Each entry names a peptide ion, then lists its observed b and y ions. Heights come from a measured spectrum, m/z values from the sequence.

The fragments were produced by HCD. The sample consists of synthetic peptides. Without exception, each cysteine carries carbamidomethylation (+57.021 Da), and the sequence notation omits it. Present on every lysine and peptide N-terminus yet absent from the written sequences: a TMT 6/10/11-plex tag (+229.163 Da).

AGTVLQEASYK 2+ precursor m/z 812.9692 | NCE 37
301.207 439 b1
358.229 268 b2
376.276 707 y1
459.276 950 b3
539.339 463 y2
558.345 999 b4
626.371 585 y3
671.429 682 b5
697.408 658 y4
799.488 536 b6
826.451 487 y5
928.530 609 b7
954.509 439 y6
999.567 366 b8
1067.593 536 y7
1086.599 244 b9
1166.662 146 y8
1249.663 73 b10
1267.710 122 y9
1324.731 195 y10

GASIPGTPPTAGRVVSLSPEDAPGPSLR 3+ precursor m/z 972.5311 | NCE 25
175.119 20 y1
358.229 30 b2
445.261 20 b3
558.345 210 b4
626.362 20 y6
696.893 20 b13++
697.399 609 y7
795.962 20 b15++
812.426 30 y8
813.467 40 b7
896.020 20 b17++
939.536 80 b18++
1038.521 20 y10
1052.063 50 y21++
1052.584 90 b20++
1110.097 999 b21++
1145.616 50 b22++
1179.624 380 y24++
1236.679 20 b12
1279.682 40 y26++
1371.237 30 b27++

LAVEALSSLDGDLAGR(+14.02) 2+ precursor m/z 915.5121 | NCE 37
189.135 200 y1
246.156 40 y2
317.193 50 y3
343.254 549 b1
414.291 699 b2
430.277 769 y4
513.360 380 b3
545.304 30 y5
602.326 999 y6
642.402 519 b4
713.440 460 b5
717.353 70 y7
826.524 290 b6
830.437 60 y8
913.556 160 b7
917.469 100 y9
1000.588 60 b8
1004.501 240 y10
1113.672 20 b9
1117.585 150 y11
1188.622 220 y12
1228.699 180 b10
1285.720 20 b11
1317.664 220 y13
1400.747 160 b12
1416.733 170 y14
1487.770 270 y15
1513.831 20 b13
1584.868 20 b14
1641.890 20 b15

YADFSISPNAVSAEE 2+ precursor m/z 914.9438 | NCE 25
148.060 69 y1
277.103 277 y2
348.140 125 y3
435.172 305 y4
464.271 55 b2
534.241 125 y5
579.298 97 b3
813.398 180 b5
816.373 291 y8
903.405 263 y9
926.482 916 b6
1013.514 999 b7
1224.610 69 b9
1295.647 208 b10
1394.715 375 b11
1481.747 55 b12

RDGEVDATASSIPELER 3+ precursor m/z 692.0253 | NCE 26
175.119 80 y1
251.153 80 b2++
322.174 140 y5++
344.185 80 b4++
378.716 30 y6++
393.719 30 b5++
417.246 70 y3
451.232 999 b6++
486.751 130 b7++
537.275 320 b8++
572.793 450 b9++
616.309 260 b10++
643.341 819 y5
659.825 360 b11++
687.362 40 b4
716.367 649 b12++
756.425 100 y6
829.415 130 b14++
843.457 170 y7
885.957 30 b15++
901.458 30 b6
930.489 290 y8
950.479 150 b16++
1001.526 190 y9
1102.574 40 y10
1173.611 290 y11
1431.728 30 b12

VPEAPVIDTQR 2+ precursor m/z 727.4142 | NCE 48
175.119 639 y1
303.178 130 y2
329.239 729 b1
404.225 999 y3
519.252 80 y4
555.334 250 b3
626.371 330 b4
632.336 70 y5
723.424 30 b5
731.405 50 y6
822.492 50 b6
828.457 140 y7
899.495 150 y8
1028.537 40 y9
1125.590 200 y10

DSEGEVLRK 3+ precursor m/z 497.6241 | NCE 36
323.234 60 y3++
345.197 240 b1
372.768 529 y4++
376.276 999 y1
432.229 80 b2
465.800 539 y6++
558.298 170 b8++
561.272 260 b3
573.838 699 y8++
618.293 270 b4
747.336 899 b5
846.404 290 b6
959.488 60 b7